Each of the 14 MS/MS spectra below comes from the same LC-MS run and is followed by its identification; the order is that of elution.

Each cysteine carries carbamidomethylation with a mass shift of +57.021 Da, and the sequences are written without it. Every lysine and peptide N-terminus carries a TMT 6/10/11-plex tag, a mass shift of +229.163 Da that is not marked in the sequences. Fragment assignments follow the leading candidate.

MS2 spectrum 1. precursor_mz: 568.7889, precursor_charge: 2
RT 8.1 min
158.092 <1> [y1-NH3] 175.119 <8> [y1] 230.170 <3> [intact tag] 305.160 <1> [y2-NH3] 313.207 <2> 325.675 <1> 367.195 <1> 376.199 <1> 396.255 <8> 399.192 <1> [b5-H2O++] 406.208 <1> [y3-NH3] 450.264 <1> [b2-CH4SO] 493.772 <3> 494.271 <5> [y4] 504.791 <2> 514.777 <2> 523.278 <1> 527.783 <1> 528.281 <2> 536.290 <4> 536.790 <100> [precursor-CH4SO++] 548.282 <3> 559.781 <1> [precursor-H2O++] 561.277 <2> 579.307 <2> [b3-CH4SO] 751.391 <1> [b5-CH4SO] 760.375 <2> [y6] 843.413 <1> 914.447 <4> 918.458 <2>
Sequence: M[+15.9949]HEATFR [90%]
Elemental formula: C46[13C]4H78N13[15N]O14S
Mass error: -1.3 ppm
Protein match: Disulfide reductase (DQK91_21720, A0A6P1ZBR9)
Position in protein: 72-78
Organism: Oceanidesulfovibrio marinus
Stretches of unproven order: H2-E3, A4-F6

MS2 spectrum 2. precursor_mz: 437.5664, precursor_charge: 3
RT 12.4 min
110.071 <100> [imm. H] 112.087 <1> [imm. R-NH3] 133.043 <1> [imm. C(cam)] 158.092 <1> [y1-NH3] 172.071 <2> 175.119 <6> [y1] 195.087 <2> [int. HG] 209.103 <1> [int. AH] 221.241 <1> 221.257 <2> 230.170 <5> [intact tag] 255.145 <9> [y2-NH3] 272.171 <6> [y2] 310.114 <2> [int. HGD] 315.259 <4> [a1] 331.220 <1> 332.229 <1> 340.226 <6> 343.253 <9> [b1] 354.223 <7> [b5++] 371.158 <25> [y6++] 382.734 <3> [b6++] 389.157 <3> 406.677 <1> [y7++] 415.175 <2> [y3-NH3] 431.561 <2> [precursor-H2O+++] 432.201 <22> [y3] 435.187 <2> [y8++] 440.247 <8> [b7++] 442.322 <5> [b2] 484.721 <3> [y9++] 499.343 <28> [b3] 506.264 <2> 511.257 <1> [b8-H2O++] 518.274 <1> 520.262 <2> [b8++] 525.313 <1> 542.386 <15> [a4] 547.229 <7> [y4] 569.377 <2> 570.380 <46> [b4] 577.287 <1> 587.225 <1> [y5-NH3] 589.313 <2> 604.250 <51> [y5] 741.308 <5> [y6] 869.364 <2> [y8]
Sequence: LVGAHGDCPR [99%]
Elemental formula: C52[13C]4H92N17[15N]O16S
Mass error: +0.7 ppm
Stretches of unproven order: none

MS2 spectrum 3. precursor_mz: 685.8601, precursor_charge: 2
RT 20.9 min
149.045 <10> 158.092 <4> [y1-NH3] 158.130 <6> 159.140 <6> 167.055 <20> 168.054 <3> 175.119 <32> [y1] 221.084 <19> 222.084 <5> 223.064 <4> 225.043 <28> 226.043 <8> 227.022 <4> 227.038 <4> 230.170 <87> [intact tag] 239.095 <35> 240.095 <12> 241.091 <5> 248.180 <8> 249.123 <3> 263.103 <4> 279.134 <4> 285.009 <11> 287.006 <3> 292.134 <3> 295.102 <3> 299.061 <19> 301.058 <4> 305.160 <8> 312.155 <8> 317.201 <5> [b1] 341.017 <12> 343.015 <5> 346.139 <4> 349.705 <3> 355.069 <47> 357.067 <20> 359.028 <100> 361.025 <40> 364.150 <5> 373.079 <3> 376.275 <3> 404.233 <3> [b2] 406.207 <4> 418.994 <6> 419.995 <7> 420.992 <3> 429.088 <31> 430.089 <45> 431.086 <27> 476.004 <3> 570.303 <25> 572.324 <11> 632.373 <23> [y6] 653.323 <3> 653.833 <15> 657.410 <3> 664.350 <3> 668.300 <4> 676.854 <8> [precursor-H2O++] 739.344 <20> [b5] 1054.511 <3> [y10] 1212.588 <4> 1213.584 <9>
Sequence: SSYGDLGTSVR [90%]
Elemental formula: C55[13C]4H96N15[15N]O21
Mass error: +1.2 ppm
Protein match: Flagellin (DQK91_00320, A0A6P1ZKT9)
Position in protein: 20-30
Organism: Oceanidesulfovibrio marinus
Stretches of unproven order: Y3-D5, L6-V10

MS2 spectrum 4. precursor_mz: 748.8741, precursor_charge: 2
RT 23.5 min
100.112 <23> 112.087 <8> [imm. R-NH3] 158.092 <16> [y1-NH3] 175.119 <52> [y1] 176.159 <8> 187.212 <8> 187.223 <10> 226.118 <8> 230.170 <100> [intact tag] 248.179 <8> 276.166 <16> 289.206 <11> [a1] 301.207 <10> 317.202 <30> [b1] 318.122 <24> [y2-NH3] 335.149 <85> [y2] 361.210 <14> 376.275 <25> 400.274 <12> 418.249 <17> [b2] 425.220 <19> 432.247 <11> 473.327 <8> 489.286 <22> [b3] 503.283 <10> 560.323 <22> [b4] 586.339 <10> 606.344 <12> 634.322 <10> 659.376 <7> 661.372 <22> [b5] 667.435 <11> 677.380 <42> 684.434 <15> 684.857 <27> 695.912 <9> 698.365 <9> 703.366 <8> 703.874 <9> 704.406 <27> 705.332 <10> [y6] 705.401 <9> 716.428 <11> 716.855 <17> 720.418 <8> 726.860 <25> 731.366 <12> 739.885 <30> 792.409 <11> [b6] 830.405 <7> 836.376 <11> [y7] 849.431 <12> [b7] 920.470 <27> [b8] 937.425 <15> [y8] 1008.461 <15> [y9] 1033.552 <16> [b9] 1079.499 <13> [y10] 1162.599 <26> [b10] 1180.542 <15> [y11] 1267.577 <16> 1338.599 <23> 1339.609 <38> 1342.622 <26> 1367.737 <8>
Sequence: STAATMGALECR [99%]
Elemental formula: C57[13C]4H106N17[15N]O21S2
Mass error: +0.7 ppm
Stretches of unproven order: none

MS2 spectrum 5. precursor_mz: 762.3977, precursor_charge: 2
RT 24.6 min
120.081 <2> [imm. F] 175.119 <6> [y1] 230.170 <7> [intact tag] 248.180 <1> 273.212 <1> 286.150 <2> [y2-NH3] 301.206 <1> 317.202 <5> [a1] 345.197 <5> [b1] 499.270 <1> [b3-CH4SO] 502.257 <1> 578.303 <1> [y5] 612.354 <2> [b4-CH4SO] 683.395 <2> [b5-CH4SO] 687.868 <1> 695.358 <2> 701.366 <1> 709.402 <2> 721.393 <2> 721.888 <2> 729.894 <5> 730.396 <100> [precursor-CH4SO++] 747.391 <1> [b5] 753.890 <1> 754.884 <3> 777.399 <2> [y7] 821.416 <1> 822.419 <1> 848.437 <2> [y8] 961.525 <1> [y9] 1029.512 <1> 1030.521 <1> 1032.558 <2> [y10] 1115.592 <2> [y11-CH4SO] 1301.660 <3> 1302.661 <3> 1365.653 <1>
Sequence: DM[+15.9949]ALAAQGFAQR [99%]
Elemental formula: C62[13C]4H107N18[15N]O20S
Mass error: +2.8 ppm
Protein match: Tetratricopeptide repeat protein (DQK91_09365, A0A6P1ZHP8)
Position in protein: 164-175
Organism: Oceanidesulfovibrio marinus
Stretches of unproven order: A6-Q7, G8-Q11

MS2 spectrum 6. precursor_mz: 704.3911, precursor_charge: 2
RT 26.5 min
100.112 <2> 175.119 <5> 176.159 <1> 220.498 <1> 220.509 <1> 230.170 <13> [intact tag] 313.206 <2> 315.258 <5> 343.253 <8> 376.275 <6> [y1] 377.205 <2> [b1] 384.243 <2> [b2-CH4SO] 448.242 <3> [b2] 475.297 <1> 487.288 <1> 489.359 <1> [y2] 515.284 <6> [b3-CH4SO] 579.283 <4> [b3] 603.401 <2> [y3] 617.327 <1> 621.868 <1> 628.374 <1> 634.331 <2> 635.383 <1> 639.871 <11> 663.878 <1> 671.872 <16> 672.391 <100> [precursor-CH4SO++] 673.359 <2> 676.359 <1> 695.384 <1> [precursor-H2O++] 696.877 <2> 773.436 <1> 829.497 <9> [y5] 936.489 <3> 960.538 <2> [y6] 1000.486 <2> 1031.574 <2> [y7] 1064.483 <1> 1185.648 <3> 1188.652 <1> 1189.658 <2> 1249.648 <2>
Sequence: M[+15.9949]AMPENLK [90%]
Elemental formula: C55[13C]8H108N12[15N]2O17S2
Mass error: +0.6 ppm
Stretches of unproven order: P4-E5

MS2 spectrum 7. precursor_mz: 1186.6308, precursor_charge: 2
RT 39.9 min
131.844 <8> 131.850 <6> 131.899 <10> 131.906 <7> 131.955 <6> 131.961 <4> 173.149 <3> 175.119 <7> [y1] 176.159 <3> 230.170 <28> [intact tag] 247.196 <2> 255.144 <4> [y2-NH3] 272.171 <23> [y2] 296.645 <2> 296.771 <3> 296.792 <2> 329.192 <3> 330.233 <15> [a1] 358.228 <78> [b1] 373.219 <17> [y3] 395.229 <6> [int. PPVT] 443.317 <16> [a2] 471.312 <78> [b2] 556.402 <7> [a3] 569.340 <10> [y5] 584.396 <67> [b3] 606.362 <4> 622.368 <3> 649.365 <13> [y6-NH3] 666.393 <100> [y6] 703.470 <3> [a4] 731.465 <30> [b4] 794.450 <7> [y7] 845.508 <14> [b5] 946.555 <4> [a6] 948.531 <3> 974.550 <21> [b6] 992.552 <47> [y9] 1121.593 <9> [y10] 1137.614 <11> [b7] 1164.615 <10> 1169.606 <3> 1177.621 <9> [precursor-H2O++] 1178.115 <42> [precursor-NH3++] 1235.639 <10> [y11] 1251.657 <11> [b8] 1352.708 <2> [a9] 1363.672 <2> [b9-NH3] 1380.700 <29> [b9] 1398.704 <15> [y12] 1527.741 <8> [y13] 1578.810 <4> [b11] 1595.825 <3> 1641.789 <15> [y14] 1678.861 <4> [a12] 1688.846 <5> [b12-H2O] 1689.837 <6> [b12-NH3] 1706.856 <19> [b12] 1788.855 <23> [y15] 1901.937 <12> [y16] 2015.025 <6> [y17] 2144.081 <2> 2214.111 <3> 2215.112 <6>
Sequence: QIIFNEYNEPTQPPVTPR [99%]
Elemental formula: C105[13C]4H167N26[15N]O32
Mass error: +4.0 ppm
Stretches of unproven order: P10-T11, P14-V15

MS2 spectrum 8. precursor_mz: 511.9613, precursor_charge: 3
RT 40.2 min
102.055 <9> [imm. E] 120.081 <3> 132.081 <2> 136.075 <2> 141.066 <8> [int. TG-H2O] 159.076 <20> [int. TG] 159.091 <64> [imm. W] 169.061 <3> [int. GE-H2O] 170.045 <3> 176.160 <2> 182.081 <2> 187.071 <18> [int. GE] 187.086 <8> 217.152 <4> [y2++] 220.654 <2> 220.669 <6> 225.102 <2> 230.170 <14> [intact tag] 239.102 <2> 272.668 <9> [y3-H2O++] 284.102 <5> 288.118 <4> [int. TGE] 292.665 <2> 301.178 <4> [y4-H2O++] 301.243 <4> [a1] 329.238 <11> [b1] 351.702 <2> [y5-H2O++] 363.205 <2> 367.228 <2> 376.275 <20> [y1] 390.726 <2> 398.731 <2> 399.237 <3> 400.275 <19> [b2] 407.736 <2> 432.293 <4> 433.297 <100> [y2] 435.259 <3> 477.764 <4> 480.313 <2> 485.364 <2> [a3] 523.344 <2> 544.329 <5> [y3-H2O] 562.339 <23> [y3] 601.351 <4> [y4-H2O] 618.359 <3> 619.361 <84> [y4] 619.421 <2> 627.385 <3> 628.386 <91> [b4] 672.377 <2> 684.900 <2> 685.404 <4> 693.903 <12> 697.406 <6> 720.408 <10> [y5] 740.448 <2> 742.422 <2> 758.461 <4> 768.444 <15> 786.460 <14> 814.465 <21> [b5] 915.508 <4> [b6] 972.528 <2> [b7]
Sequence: VALDWTGEGK [99%]
Elemental formula: C64[13C]8H114N14[15N]2O20
Mass error: +1.1 ppm
Protein match: Aldo/keto reductase (DQK91_07495, A0A6P1ZMS0)
Position in protein: 85-94
Organism: Oceanidesulfovibrio marinus
Stretches of unproven order: L3-D4

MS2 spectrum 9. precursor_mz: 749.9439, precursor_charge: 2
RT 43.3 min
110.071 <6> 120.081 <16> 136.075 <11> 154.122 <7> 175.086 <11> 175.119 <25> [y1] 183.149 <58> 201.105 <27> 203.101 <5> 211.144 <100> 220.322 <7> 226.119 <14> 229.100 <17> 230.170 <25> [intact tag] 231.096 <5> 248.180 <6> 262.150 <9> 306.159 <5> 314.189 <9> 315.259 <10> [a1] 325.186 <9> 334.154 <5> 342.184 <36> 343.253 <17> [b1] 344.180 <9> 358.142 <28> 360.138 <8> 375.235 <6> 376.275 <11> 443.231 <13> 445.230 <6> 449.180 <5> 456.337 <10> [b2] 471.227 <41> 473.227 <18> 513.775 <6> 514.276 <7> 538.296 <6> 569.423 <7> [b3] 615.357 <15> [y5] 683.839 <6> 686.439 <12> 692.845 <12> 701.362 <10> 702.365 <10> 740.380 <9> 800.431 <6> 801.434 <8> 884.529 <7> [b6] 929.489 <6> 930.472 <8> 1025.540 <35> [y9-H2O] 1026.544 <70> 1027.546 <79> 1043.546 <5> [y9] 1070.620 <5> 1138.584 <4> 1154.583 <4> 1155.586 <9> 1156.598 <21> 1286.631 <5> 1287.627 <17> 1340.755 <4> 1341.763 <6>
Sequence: ILLAEDNLVNR [90%]
Elemental formula: C63[13C]4H116N17[15N]O20
Mass error: +1.0 ppm
Stretches of unproven order: A4-D6, N7-N10

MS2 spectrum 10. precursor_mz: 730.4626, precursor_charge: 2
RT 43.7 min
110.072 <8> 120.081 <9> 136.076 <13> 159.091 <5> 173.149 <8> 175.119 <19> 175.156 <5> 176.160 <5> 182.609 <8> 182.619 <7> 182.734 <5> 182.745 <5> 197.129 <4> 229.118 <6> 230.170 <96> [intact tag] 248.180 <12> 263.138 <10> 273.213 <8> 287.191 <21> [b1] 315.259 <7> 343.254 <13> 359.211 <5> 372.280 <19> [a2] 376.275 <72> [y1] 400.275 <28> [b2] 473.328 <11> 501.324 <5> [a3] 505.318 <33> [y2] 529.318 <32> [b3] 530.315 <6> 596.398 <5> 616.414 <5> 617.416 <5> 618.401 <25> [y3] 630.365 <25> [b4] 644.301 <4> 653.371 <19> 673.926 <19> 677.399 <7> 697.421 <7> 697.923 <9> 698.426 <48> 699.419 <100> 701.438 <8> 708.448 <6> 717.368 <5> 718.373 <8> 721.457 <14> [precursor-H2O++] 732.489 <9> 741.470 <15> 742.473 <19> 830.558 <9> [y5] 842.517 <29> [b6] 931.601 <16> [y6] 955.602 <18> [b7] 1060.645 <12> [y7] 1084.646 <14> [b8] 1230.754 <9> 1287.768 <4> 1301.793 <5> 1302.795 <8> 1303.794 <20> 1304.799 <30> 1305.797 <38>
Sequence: GIETVLIEK [99%]
Elemental formula: C61[13C]8H120N12[15N]2O19
Mass error: +3.0 ppm
Stretches of unproven order: V5-L6

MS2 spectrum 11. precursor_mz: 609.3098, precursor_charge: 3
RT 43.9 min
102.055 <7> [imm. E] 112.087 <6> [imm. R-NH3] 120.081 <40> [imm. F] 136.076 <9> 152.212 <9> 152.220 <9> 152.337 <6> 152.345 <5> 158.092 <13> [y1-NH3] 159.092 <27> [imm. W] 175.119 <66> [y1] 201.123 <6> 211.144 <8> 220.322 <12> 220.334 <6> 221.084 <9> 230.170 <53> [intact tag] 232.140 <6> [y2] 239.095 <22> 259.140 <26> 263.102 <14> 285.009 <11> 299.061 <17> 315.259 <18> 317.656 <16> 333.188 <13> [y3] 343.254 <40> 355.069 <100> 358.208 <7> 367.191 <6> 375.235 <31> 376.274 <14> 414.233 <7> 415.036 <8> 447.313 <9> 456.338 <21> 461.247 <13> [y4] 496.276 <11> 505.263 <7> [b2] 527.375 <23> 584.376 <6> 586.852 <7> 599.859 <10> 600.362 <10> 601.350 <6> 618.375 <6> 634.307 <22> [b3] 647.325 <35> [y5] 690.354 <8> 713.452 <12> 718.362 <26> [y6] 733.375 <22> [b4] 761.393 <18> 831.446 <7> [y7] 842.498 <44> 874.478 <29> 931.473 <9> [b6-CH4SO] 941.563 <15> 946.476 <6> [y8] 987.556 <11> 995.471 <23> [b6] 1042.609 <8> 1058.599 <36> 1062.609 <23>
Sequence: M[+15.9949]QEVFDLAWQTGR [99%]
Elemental formula: C78[13C]4H125N20[15N]O24S
Mass error: +2.4 ppm
Protein match: Ribonuclease J (rnj, A0ABX6NHR6)
Position in protein: 237-249
Organism: Oceanidesulfovibrio marinus
Stretches of unproven order: M1-Q2

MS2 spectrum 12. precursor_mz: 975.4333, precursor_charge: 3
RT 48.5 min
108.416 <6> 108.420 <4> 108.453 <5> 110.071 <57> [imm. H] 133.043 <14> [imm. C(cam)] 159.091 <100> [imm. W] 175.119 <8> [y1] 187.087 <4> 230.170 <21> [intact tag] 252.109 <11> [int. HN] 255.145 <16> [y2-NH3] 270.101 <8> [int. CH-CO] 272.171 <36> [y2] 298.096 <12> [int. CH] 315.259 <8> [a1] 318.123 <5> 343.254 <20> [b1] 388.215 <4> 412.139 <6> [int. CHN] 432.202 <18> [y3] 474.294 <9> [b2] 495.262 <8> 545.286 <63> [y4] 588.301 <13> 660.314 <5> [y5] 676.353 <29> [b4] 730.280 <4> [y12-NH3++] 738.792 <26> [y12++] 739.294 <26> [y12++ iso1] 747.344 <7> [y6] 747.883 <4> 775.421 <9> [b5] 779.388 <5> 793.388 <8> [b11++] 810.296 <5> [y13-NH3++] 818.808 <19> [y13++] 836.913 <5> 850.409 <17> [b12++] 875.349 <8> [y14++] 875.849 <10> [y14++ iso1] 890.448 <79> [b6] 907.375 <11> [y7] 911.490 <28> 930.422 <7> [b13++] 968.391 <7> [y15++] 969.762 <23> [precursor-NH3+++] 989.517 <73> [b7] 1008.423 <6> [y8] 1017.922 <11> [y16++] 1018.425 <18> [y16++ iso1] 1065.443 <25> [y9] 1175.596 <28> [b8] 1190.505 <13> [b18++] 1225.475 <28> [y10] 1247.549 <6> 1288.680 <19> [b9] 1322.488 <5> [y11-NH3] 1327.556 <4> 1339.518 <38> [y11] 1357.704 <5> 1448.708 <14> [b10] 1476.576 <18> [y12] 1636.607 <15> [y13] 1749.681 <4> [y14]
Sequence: LMSDVDVWLCHNCGTCSDLCPR [99%]
Elemental formula: C117[13C]4H191N34[15N]O39S5
Mass error: +1.2 ppm
Protein match: Heterodisulfide reductase subunit E (DQK91_00245, A0A6P1ZPE2)
Position in protein: 60-81
Organism: Oceanidesulfovibrio marinus
Stretches of unproven order: S3-D4

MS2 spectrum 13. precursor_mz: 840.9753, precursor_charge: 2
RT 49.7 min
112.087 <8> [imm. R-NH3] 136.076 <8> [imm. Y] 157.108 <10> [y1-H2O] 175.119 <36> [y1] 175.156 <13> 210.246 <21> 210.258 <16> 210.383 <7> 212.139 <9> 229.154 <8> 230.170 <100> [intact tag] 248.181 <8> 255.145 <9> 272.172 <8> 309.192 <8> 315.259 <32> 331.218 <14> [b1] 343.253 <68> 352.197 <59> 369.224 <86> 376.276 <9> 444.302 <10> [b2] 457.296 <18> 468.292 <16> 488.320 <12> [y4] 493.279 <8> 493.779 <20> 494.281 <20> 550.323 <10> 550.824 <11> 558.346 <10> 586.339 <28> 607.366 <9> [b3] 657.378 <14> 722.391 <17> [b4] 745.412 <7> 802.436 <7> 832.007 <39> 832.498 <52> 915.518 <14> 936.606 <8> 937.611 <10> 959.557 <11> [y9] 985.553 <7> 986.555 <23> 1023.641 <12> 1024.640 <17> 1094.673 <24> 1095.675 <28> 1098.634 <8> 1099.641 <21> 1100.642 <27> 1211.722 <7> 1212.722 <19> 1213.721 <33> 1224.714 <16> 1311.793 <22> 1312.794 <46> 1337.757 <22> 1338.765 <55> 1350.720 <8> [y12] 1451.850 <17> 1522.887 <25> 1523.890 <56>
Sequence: TLYDASAIELLSR [90%]
Elemental formula: C72[13C]4H126N17[15N]O24
Mass error: +3.8 ppm
Stretches of unproven order: A5-E9, L10-S12
Probably mixed in: LNEASGLALIVPPR (2+), giving 272.172: y2, 369.224: y3, 457.296: b2, 468.292: y4, 586.339: b3, 657.378: b4, 985.553: b8, 1098.634: b9, 1211.722: b10

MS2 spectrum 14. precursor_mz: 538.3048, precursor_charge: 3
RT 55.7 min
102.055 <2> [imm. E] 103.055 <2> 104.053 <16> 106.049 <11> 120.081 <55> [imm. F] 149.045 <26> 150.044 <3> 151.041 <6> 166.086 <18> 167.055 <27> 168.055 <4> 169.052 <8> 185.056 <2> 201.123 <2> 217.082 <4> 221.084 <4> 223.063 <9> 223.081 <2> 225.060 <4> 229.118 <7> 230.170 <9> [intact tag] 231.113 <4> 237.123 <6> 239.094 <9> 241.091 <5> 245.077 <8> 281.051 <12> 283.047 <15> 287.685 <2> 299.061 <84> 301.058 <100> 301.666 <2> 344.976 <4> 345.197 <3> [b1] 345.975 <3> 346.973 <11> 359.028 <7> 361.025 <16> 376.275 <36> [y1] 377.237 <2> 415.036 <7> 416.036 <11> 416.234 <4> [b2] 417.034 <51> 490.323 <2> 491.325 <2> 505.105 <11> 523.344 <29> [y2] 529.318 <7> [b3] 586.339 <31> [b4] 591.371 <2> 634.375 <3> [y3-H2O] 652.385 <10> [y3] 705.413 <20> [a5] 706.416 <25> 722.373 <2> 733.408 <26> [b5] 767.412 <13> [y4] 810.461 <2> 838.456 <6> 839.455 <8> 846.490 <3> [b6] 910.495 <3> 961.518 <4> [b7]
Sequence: DALGFLDEFK [99%]
Elemental formula: C70[13C]8H119N13[15N]2O21
Mass error: +0.7 ppm
Protein match: Glycosyltransferase family 9 protein (E8L03_13900, A0ABX6NJQ9)
Position in protein: 70-79
Organism: Oceanidesulfovibrio marinus
Stretches of unproven order: none

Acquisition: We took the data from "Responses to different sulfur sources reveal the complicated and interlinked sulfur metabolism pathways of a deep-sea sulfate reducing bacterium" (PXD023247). Sample origin: Oceanidesulfovibrio marinus. The protease here was trypsin. Instrument: Q Exactive Plus, HCD.